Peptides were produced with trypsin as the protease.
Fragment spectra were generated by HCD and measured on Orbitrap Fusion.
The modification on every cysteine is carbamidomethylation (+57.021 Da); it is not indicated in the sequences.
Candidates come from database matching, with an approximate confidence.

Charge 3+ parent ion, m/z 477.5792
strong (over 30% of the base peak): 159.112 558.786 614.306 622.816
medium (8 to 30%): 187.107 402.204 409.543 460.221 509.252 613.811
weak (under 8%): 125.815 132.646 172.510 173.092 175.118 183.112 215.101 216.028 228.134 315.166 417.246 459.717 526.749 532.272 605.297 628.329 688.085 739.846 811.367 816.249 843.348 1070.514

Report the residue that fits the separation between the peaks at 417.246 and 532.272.
Delta = 115.026; match: aspartate (D) (residue mass 115.027).

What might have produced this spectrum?
SVQVVDRDDLER
Assignment confidence: 99%

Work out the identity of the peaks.
159.112 [a(2)] | 175.118 [y(1)] | 187.107 [b(2)] | 215.101 [int(VD)] | 228.134 [int(VQ)] | 315.166 [b(3)] | 402.204 [y(6)++] | 417.246 [y(3)] | 459.717 [y(7)++] | 509.252 [y(8)++] | 532.272 [y(4)] | 558.786 [y(9)++] | 613.811 [y(10)-H2O++] | 614.306 [y(10)-NH3++] | 622.816 [y(10)++] | 628.329 [b(6)]